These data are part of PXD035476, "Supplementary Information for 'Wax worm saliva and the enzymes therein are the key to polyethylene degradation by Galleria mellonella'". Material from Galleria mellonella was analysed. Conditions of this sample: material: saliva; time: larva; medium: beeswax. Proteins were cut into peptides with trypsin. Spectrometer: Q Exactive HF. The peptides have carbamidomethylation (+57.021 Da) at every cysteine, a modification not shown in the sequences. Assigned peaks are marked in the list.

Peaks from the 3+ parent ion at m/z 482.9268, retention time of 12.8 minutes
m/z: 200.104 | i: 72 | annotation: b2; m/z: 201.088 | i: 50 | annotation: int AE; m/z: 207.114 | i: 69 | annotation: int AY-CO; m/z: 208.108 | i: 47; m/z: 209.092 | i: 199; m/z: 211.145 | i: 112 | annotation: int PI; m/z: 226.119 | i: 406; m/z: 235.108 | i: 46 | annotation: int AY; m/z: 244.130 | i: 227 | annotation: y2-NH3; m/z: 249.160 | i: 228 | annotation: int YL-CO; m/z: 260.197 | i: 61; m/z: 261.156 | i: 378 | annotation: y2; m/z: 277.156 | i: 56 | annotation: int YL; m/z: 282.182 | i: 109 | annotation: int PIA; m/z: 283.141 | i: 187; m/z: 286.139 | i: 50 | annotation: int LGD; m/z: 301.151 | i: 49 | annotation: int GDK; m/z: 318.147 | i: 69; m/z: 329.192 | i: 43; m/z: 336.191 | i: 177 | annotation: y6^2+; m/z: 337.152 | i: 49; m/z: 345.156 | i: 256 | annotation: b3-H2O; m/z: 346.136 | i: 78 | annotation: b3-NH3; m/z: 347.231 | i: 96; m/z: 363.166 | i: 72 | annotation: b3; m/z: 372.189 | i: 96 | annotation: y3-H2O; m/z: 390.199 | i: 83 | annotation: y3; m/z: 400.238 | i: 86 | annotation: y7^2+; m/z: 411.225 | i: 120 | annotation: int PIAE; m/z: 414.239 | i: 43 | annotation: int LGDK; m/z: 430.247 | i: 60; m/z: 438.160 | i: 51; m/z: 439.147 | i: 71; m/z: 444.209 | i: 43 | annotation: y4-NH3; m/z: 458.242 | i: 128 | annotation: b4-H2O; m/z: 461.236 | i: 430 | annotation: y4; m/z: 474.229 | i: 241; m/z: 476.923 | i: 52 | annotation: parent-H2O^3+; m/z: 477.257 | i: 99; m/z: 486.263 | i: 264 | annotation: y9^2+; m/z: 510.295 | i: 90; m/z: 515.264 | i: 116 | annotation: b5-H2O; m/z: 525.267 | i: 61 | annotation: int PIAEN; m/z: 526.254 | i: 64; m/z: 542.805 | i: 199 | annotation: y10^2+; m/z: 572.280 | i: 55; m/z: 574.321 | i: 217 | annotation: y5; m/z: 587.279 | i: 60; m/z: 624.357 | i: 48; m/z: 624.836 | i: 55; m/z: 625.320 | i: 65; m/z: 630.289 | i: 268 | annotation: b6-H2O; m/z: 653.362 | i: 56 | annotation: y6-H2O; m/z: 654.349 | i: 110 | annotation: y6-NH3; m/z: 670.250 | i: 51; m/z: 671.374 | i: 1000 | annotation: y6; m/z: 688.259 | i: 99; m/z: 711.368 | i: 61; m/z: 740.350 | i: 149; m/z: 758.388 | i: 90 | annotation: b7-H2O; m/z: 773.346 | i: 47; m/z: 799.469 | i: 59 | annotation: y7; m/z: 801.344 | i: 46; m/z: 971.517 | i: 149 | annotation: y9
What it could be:
1) QAYLGDKPIAENK | high
Formula: C64H103N17O21; Precursor mass error: +4.9 ppm; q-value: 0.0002; Protein match: Carboxylic ester hydrolase (LOC113509382, A0ABM3MDG1); Organism: Galleria mellonella; Observed mass: 1445.759 Da
Looks chimeric with: QPDDYSLK, charge 2, m/z 483.23; its peaks: b2 226.119, y2 260.197, y3 347.231, y4 510.295, y5 625.320, y6 740.350